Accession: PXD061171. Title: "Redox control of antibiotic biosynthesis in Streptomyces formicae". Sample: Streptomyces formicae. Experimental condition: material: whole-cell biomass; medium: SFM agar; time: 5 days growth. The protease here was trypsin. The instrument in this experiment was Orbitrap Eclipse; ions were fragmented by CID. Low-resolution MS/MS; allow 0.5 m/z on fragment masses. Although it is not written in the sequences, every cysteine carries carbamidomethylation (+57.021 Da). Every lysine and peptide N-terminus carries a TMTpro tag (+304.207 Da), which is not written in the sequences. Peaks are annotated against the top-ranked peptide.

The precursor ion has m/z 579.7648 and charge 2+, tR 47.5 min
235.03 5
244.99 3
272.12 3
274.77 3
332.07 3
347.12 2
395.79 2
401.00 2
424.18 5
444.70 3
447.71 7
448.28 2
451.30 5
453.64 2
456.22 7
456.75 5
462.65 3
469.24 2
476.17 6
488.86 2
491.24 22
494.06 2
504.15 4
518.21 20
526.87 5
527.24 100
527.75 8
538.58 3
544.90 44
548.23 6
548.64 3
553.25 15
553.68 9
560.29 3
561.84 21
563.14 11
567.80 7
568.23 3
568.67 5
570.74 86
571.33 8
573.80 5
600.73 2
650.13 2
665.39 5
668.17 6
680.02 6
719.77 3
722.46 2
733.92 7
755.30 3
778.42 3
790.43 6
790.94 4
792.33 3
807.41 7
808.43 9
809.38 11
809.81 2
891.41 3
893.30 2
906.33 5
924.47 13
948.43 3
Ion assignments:
* 235.03 = y2
* 332.07 = y3-H2O
* 476.17 = y5-H2O
* 491.24 = b1
* 494.06 = y5
* 560.29 = b2-H2O
* 563.14 = y6-H2O
* 570.74 = prec-H2O(2+)
* 650.13 = y7-H2O
* 665.39 = b3
* 668.17 = y7
* 722.46 = b4
* 809.38 = b5
* 906.33 = b6-H2O
* 924.47 = b6
Ranking:
1. WSSGSDES (99%)
Chemical formula: C42[13C]7H72N10[15N]2O20
Backbone bonds with an ion: 5 of 7
Source protein: DUF8017 domain-containing protein (KY5_1024, A0A291Q358)
Residues: 373-380
Taxon: Streptomyces formicae
Observed mass: 1157.515 Da